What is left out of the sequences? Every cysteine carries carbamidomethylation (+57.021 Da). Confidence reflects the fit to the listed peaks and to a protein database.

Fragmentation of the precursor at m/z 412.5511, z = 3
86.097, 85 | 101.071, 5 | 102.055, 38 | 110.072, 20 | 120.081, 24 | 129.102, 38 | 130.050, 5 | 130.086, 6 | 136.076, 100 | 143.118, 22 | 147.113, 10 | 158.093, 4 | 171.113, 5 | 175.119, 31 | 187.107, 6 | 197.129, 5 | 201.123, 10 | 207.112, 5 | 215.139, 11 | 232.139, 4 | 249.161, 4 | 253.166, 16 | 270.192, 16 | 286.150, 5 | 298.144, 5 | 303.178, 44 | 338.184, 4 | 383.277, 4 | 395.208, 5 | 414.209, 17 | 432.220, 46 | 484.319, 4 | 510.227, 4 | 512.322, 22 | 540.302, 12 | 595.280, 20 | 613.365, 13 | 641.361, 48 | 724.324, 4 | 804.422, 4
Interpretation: LRLEEYEQR
How sure: 99%
Elemental formula: C53H86N16O18
Calculated monoisotopic mass: 1234.6306 Da
Precursor mass error: +0.7 ppm
Organism: Homo sapiens
Peak assignments: 86.10 (imm L/I) | 101.07 (imm Q) | 102.06 (imm E) | 136.08 (imm Y) | 158.09 (y1-NH3) | 175.12 (y1) | 253.17 (b2-NH3) | 270.19 (b2) | 286.15 (y2-NH3) | 298.14 (y4 2+) | 303.18 (y2) | 383.28 (b3) | 414.21 (y3-H2O) | 432.22 (y3) | 512.32 (b4) | 595.28 (y4) | 613.37 (a5) | 641.36 (b5) | 724.32 (y5) | 804.42 (b6)

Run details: The study's record names Homo sapiens and Mus musculus. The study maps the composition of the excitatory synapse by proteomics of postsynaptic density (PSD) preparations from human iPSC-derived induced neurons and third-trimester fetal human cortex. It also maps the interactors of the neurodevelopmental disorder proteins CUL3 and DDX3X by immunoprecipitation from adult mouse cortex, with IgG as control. Experimental condition: material: fetal cortex; time: third trimester; extract: postsynaptic density fraction. Proteolysis: trypsin. The peptide ions were fragmented by HCD; the mass spectrometer was Q Exactive.